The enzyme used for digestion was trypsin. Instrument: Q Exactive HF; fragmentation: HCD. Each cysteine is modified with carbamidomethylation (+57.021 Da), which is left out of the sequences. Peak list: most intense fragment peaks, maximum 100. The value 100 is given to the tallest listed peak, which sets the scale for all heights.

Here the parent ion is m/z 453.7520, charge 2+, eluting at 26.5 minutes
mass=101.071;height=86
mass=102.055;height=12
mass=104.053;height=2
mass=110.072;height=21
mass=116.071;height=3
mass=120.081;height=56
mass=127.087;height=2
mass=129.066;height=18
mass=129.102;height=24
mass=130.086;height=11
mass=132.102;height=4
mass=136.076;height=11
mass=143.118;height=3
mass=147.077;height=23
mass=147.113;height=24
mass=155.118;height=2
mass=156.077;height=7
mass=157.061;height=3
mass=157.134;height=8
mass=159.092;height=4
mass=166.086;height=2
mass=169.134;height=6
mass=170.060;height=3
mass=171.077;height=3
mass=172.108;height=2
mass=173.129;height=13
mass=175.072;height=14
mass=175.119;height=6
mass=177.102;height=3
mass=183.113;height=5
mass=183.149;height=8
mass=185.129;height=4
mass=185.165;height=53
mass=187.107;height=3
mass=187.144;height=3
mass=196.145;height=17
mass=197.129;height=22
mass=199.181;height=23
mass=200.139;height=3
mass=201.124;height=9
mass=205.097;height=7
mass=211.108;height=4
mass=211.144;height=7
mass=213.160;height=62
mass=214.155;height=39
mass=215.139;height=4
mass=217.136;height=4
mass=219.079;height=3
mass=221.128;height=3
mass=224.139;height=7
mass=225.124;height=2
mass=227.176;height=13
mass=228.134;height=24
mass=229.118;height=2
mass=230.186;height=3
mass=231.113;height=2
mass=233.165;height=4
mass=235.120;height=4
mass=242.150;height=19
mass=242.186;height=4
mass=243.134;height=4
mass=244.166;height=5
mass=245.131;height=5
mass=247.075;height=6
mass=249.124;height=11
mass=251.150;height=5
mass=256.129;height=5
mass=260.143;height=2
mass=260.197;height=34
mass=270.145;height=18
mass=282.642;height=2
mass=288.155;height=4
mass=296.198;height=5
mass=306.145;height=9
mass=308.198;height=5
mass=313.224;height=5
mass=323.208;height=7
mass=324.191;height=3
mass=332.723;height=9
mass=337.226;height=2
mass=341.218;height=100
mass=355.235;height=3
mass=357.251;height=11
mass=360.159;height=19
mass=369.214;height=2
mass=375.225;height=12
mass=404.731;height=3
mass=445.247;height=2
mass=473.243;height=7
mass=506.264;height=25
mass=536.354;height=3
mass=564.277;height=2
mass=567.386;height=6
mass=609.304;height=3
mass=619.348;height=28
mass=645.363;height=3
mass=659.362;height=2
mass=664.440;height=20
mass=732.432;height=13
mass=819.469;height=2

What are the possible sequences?
SSLIMDLK
Confidence: high

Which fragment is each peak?
104.053 = imm M | 129.102 = y1-H2O+ | 130.086 = y1-NH3+ | 147.077 = a2+ | 147.113 = y1+ | 157.061 = b2-H2O+ | 175.072 = b2+ | 242.186 = y2-H2O+ | 260.197 = y2+ | 270.145 = b3-H2O+ | 288.155 = b3+ | 375.225 = y3+ | 506.264 = y4+ | 619.348 = y5+ | 732.432 = y6+ | 819.469 = y7+

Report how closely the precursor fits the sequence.
The deviation from the calculated m/z of 453.7519 is +0.3 ppm.

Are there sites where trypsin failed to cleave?
It has none.

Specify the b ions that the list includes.
b2 and b3.